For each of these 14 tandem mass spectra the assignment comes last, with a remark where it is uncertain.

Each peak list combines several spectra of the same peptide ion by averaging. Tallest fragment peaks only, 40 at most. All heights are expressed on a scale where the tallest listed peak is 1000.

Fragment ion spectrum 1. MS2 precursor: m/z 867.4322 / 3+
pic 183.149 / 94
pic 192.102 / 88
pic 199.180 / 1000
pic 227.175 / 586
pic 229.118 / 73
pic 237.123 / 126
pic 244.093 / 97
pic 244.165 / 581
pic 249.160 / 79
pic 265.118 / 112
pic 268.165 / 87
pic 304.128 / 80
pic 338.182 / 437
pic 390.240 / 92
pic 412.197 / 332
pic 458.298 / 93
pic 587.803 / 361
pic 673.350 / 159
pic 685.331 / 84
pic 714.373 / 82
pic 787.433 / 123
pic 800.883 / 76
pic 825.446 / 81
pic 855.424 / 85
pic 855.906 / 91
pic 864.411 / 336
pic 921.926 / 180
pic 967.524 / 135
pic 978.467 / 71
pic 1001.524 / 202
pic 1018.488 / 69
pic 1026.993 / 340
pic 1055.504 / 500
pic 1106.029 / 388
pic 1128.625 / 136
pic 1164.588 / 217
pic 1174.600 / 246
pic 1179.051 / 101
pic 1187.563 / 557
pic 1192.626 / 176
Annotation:
199.180  a2
227.175  b2
229.118  internal-ID
237.123  internal-YT-CO
244.093  internal-DQ
265.118  internal-YT
268.165  internal-GPI
338.182  y2
390.240  b3
587.803  y9²⁺
855.906  y13-NH3²⁺
864.411  y13²⁺
921.926  y14²⁺
978.467  y15²⁺
1001.524  b9
1018.488  y16-NH3²⁺
1026.993  y16²⁺
1055.504  y17²⁺
1106.029  y18²⁺
1164.588  b10
1174.600  y9
1179.051  y19-NH3²⁺
1187.563  y19²⁺
What it could be:
* IIYTGPIDQYFDYRFGALEYR 99%
Backbone bonds with an ion: 11 of 20
Species: Escherichia coli

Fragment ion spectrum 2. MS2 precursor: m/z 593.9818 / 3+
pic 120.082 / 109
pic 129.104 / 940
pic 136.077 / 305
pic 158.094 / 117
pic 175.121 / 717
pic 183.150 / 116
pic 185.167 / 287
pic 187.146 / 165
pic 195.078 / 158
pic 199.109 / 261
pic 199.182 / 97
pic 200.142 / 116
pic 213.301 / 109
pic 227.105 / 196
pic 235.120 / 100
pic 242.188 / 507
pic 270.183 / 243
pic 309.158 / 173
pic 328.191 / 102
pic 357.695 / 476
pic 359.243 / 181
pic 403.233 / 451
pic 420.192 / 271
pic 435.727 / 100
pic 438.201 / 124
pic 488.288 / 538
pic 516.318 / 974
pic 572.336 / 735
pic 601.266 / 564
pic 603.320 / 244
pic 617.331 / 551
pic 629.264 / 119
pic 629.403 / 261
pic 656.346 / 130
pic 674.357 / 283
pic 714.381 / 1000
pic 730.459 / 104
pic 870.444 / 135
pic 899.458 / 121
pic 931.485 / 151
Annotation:
136.077  imm Y
158.094  y1-NH3
175.121  y1
185.167  a2
242.188  a3
270.183  b3
403.233  y3
516.318  y4
629.403  y5
730.459  y6
899.458  b10-CH4SO
What it could be:
* IVGM(ox)YAAPSGSTLLIDR 50%
* IVGM(ox)YSAPAGSTILIDR 40%

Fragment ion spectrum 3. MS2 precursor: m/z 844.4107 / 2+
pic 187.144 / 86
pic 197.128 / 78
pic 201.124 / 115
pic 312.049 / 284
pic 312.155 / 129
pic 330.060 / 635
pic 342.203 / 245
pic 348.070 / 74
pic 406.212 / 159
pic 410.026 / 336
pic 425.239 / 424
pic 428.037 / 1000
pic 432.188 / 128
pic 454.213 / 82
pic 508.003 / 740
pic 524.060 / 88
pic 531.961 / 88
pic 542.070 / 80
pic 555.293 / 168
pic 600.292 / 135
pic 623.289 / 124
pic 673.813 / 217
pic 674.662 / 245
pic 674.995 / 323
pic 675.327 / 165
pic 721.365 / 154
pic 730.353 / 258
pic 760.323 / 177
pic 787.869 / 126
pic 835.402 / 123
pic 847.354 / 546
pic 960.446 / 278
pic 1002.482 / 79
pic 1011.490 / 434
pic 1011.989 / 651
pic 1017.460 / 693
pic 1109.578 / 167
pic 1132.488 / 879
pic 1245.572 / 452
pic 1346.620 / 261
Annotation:
201.124  a2
342.203  b3
406.212  y3
425.239  b4-H2O
600.292  y5
623.289  y11²⁺
673.813  y12²⁺
730.353  y13²⁺
760.323  y6
787.869  y14²⁺
835.402  precursor-H2O²⁺
847.354  y7
960.446  y8
1017.460  y9
1132.488  y10
1245.572  y11
1346.620  y12
What it could be:
* IDLTLDGLSC(cam)GHC(cam)VK 99%
Backbone bonds with an ion: 11 of 14
Species: Escherichia coli

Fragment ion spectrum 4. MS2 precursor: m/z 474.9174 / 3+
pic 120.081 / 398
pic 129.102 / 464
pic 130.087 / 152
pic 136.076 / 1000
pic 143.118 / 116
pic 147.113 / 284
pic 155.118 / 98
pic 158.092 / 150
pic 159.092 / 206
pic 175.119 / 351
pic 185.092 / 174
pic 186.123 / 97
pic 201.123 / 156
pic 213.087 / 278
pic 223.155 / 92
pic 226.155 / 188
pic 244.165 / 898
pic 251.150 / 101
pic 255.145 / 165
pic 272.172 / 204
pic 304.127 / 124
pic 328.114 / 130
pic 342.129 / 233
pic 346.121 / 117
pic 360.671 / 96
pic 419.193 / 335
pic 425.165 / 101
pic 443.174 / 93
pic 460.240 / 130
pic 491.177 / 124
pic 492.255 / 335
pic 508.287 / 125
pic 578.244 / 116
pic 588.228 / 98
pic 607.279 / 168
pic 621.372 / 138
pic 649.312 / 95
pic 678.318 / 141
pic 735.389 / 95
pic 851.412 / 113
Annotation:
136.076  imm Y
143.118  a2
158.092  y1-NH3
175.119  y1
255.145  y2-NH3
272.172  y2
492.255  y4
607.279  y5
678.318  y6
What it could be:
* IGIVAAGYADGYPR 90%
Backbone bonds with an ion: 5 of 13
Species: Escherichia coli

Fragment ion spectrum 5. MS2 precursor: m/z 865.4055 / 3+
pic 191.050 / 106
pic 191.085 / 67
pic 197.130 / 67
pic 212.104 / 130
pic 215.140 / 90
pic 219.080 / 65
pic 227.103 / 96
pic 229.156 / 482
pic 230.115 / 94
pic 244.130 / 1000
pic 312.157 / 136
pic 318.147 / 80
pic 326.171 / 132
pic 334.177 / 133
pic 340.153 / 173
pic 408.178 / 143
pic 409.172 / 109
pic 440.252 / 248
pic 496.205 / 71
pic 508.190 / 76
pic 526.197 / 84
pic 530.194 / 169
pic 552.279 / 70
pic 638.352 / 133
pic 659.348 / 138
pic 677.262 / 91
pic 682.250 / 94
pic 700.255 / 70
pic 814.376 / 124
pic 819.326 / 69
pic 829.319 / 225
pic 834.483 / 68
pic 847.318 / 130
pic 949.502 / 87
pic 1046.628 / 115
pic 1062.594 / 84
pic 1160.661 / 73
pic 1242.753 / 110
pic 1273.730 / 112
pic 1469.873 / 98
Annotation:
227.103  b4²⁺
552.279  b5
814.376  b7
What it could be:
* ISHDVFDPYPAALHGQFDSISMF 60%

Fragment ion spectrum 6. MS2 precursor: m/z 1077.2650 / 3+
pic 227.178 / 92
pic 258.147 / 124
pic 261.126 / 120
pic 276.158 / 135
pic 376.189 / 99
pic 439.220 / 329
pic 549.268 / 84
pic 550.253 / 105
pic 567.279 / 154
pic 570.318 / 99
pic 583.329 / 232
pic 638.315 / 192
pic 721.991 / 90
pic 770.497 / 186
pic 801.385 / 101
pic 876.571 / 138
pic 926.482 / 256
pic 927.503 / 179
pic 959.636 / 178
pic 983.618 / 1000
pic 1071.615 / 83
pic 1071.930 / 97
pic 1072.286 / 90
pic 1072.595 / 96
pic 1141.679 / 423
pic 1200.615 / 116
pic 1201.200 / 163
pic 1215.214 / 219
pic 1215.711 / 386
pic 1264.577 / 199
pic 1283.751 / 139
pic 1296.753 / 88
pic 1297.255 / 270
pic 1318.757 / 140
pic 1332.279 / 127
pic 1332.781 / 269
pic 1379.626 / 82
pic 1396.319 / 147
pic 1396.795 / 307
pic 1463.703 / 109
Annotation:
258.147  y2-H2O
276.158  y2
439.220  y3
549.268  y4-H2O
550.253  y4-NH3
567.279  y4
638.315  y5
770.497  b14²⁺
801.385  y6
876.571  b16²⁺
959.636  b9
983.618  b18²⁺
1071.615  precursor-NH3³⁺
1141.679  b21²⁺
1215.214  b22²⁺
1215.711  b22²⁺ 13C
1264.577  y10
1296.753  b23²⁺
1332.279  b24²⁺
1332.781  b24²⁺ 13C
1379.626  y11
1396.319  b25²⁺
What it could be:
* IVIRPLPGLPVIRDLVVDMGQFYAQYEK 90%
Backbone bonds with an ion: 11 of 27
Species: Escherichia coli

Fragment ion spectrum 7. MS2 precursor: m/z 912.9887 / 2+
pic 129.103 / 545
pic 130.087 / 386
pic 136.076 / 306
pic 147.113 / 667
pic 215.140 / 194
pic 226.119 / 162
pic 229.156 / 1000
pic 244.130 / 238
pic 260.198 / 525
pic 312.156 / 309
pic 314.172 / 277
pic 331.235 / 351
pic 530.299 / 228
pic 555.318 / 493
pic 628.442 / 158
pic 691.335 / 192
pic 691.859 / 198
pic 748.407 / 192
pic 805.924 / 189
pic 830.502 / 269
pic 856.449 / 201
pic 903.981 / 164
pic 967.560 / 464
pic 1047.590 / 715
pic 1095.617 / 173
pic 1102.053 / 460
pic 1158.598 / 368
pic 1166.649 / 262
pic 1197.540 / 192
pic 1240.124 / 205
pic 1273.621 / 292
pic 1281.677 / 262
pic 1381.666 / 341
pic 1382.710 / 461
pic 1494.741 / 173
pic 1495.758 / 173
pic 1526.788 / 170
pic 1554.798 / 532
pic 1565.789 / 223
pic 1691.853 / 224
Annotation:
129.103  y1-H2O
130.087  y1-NH3
147.113  y1
215.140  b2
260.198  y2
312.156  b3-H2O
331.235  y3
628.442  y6
691.335  b13²⁺
691.859  y13²⁺
748.407  y14²⁺
805.924  y15²⁺
830.502  y8
856.449  y16²⁺
903.981  precursor-H2O²⁺
967.560  y9
1095.617  y10
1166.649  y11
1197.540  b11
1281.677  y12
1381.666  b13
1494.741  b14
1495.758  b14 13C
1565.789  b15
What it could be:
* ITDLTDAQHSDLALALK 99%
Backbone bonds with an ion: 14 of 16

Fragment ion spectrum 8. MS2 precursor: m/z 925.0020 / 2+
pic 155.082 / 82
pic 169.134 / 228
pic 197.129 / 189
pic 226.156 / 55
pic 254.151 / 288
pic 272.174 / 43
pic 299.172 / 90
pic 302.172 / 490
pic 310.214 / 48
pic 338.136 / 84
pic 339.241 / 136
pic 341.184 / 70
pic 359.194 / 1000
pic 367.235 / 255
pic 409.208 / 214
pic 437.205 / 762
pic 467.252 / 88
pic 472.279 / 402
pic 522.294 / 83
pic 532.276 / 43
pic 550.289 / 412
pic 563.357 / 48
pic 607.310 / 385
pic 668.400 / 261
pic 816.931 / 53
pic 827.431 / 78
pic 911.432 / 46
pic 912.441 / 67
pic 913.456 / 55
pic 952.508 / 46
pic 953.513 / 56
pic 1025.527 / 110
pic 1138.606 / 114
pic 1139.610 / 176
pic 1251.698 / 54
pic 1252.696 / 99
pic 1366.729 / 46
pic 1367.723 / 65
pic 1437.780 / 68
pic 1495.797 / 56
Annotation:
272.174  y2
299.172  b3
952.508  y8
953.513  y8 13C
1138.606  y10
1251.698  y11
1366.729  b13-NH3
1367.723  b13-NH3 13C
1437.780  y13
What it could be:
* IGQIN(deam)ALSVIEFPGHPR 90%
Backbone bonds with an ion: 6 of 16
Species: Escherichia coli

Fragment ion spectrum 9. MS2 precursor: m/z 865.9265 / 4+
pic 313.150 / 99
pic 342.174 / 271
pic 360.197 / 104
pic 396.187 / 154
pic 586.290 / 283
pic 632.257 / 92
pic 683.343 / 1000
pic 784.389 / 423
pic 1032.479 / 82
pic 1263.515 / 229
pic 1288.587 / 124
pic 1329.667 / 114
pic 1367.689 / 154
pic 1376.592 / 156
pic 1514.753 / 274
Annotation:
313.150  internal-PSQ
342.174  y6²⁺
360.197  y3
586.290  y5
683.343  y6
784.389  y7
1367.689  b13
1514.753  b14
What it could be:
* IIDIVQSHGADFAFPSQTLYMDNITPPEQGR 60%

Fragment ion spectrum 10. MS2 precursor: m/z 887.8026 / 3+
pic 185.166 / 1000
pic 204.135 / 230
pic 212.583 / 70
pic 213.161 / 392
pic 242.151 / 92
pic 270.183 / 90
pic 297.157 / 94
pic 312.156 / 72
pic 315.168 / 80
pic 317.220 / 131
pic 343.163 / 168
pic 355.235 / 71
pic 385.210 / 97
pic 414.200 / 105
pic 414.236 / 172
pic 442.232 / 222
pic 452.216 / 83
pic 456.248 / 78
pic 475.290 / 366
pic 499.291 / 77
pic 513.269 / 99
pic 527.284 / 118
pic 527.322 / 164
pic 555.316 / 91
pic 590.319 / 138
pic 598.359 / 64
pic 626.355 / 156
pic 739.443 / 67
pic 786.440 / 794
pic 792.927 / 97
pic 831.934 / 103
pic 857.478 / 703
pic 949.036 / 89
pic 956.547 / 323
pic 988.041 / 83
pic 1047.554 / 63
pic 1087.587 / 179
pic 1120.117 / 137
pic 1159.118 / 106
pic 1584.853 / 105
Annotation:
185.166  a2
213.161  b2
242.151  internal-GIA
270.183  b3
297.157  y5-H2O²⁺
312.156  internal-PVD
317.220  y3
343.163  internal-GDGI
355.235  internal-GIAI
385.210  b4
414.236  a5
442.232  b5
527.322  a6
555.316  b6
598.359  a7
626.355  b7
739.443  b8
What it could be:
* IVGDGIAIKPTGN(deam)KM(ox)VAPVDGT(ph)IGKI 70%
* IVGDGIAIKPT(ph)GN(deam)KM(ox)VAPVDGTIGKI 20%
Species: Escherichia coli

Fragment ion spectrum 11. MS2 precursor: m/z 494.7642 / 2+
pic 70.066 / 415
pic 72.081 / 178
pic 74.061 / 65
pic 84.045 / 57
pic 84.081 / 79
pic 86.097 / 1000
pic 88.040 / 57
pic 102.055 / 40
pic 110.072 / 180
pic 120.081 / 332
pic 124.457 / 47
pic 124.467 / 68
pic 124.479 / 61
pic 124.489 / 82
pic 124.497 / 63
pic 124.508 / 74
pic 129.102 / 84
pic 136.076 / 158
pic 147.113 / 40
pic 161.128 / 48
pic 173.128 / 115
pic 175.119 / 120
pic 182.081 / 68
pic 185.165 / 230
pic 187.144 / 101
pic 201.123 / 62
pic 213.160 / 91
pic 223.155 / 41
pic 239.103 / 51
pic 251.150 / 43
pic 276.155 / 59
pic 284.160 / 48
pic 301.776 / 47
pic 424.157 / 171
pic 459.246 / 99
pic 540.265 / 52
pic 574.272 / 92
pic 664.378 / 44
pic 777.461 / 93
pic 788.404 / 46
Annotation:
74.061  imm T
86.097  imm L/I
88.040  imm D
110.072  imm H
120.081  imm F
173.128  a2
175.119  y1
201.123  b2
284.160  b3-H2O
459.246  y3
574.272  y4
788.404  y6
What it could be:
* ISTLDFHR 99%
Backbone bonds with an ion: 4 of 7
Species: Escherichia coli

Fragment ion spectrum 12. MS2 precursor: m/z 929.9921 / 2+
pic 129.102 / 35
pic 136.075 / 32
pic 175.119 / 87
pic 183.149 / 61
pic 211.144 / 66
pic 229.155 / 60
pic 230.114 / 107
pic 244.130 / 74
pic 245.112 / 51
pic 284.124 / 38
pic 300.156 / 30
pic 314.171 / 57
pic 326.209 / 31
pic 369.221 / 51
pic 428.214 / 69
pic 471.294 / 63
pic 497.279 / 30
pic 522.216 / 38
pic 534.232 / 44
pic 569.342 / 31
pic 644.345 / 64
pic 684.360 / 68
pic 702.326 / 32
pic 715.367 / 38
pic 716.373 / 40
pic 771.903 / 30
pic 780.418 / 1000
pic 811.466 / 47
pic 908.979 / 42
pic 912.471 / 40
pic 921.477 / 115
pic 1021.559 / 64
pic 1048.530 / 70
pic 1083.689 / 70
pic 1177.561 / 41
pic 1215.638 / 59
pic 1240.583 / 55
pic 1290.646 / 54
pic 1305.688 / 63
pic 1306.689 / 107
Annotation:
175.119  y1
300.156  b3
569.342  b5
644.345  y5
715.367  y11-NH3²⁺
771.903  y12-NH3²⁺
780.418  y12²⁺
811.466  b7
921.477  precursor-NH3²⁺
1177.561  y9
1215.638  b10
1290.646  y10
What it could be:
* IADLRLEQFEVNQQR 90%
Backbone bonds with an ion: 6 of 14
Species: Escherichia coli

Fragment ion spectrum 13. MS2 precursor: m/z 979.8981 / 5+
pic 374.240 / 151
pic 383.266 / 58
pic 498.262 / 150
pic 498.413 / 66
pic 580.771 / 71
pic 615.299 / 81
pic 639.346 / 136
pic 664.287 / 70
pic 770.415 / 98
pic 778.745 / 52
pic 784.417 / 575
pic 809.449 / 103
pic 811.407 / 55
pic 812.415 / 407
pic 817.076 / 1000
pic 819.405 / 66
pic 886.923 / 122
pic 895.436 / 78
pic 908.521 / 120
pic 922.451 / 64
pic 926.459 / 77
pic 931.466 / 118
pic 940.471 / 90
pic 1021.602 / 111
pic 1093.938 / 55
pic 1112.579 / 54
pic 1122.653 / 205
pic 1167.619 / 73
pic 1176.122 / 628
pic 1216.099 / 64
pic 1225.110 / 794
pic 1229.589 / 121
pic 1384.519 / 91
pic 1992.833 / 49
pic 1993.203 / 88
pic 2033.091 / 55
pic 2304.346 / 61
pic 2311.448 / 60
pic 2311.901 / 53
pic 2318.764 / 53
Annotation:
374.240  y4
383.266  internal-GIVI
615.299  y12-H3PO4²⁺
664.287  y12²⁺
812.415  y8
817.076  y24³⁺
926.459  y9
1176.122  y24-H3PO4²⁺
1216.099  y24-H2O²⁺
1225.110  y24²⁺
1229.589  y12-H3PO4
What it could be:
* IVQEN(deam)N(deam)GFTPTPAVSNAILVHNKKGGPLADGIVITPS(ph)HNPPEDGGIK 20%
* IVQENN(deam)GFTPTPAVSN(deam)AILVHNKKGGPLADGIVITPS(ph)HNPPEDGGIK 20%
* IVQENN(deam)GFTPTPAVSNAILVHN(deam)KKGGPLADGIVITPS(ph)HNPPEDGGIK 15%

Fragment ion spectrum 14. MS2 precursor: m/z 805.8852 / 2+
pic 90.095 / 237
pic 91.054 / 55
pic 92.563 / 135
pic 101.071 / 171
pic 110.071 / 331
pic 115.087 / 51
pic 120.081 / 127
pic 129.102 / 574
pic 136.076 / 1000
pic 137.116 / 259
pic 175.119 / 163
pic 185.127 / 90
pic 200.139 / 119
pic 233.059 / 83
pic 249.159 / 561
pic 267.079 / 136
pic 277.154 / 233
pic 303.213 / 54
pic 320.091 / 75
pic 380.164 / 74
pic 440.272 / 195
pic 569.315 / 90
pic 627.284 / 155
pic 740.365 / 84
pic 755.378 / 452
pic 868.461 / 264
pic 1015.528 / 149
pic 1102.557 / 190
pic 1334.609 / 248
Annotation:
110.071  imm H
120.081  imm F
129.102  y1-H2O
136.076  imm Y
233.059  internal-CE
249.159  a2
267.079  internal-YC
277.154  b2
303.213  y2
320.091  internal-CES
380.164  b3
440.272  y3
569.315  y4
755.378  y6
868.461  y7
1015.528  y8
1102.557  y9
1334.609  y11
What it could be:
* IYCESFLGEEHRK 99%
Backbone bonds with an ion: 9 of 12
Species: Escherichia coli

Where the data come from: Source organism: Escherichia coli. Precursors were fragmented using HCD.